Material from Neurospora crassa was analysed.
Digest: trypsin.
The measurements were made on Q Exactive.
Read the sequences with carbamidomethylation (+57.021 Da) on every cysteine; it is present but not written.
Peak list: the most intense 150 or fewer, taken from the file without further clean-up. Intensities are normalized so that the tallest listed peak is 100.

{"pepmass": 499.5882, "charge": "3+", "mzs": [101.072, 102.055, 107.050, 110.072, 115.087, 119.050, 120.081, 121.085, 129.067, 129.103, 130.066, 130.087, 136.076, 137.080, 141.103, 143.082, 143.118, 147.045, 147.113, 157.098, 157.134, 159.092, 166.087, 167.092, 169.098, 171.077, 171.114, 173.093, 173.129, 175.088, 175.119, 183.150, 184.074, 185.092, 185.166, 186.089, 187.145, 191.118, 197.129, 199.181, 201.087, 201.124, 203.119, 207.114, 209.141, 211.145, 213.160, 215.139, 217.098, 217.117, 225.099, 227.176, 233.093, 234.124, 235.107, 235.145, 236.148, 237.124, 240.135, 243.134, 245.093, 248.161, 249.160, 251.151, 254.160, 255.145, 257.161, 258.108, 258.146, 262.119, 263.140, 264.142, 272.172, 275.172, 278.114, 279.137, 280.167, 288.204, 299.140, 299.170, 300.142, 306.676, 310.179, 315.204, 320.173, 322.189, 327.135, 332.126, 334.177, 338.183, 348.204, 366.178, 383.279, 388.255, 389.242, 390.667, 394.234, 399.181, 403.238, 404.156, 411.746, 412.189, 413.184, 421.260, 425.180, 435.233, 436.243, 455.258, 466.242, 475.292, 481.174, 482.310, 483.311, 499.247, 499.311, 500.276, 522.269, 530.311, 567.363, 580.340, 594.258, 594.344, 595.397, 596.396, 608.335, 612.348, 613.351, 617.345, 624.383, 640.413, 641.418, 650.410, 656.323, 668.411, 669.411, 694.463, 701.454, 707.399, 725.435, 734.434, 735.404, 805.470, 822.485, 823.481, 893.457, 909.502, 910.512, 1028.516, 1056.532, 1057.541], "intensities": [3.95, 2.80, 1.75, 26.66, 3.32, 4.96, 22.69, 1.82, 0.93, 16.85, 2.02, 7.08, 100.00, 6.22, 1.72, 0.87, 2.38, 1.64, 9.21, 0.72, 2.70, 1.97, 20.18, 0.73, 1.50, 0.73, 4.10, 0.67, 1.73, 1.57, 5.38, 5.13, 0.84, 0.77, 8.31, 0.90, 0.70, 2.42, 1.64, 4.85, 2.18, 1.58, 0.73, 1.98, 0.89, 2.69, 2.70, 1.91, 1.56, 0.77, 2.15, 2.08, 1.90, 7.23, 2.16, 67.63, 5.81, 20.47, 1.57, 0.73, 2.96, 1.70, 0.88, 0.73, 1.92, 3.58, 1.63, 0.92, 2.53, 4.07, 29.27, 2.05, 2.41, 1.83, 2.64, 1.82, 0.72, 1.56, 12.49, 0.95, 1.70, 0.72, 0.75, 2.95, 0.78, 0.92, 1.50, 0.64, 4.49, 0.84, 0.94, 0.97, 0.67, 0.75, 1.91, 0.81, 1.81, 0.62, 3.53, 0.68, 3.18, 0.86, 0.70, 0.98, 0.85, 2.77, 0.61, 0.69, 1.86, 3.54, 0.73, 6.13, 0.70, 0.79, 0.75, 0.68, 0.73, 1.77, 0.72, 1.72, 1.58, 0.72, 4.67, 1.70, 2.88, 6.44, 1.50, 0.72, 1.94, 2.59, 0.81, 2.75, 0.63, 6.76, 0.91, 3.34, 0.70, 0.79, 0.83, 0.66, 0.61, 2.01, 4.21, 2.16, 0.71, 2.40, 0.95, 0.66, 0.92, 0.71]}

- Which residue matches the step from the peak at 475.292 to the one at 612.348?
  A residue mass of 137.059, that of histidine (H), matches the observed gap of 137.056.

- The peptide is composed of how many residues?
  Its length is 12 residues.

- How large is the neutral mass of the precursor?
  The expression (m/z − 1.00728) × 3 evaluates to 1495.743 Da.

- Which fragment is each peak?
  m/z 147.113: y1
m/z 275.172: y2
m/z 388.255: y3
m/z 475.292: y4
m/z 612.348: y5
m/z 306.676: y5^2
m/z 725.435: y6
m/z 822.485: y7
m/z 411.746: y7^2
m/z 455.258: y8^2
m/z 327.135: b2
m/z 129.103: y1-H2O
m/z 130.087: y1-NH3
m/z 257.161: y2-H2O
m/z 258.146: y2-NH3
m/z 299.140: a2
m/z 413.184: a3
m/z 320.173: IHS-H2O internal
m/z 338.183: IHS internal
m/z 348.204: PIH internal
m/z 425.180: YNF internal
m/z 435.233: SPIH internal
m/z 466.242: HSIQ internal
m/z 101.072: immonium Q
m/z 110.072: immonium H
m/z 120.081: immonium F
m/z 136.076: immonium Y
m/z 121.085: immonium F isotope
m/z 137.080: immonium Y isotope
m/z 300.142: a2 isotope
m/z 613.351: y5 isotope
m/z 823.481: y7 isotope

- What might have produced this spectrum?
  YYNFSPIHSIQK
Reliability: 0.99

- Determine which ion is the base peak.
  At m/z 136.076: immonium Y, corresponding to the immonium ion of tyrosine.

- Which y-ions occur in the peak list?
  y1, y2, y3, y4, y5, y6, y7 and y8.

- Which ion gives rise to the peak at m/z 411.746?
  The identity of the m/z 411.746 peak is y7^2: the last 7 residues (PIHSIQK), charge 2+.

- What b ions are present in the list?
  b2.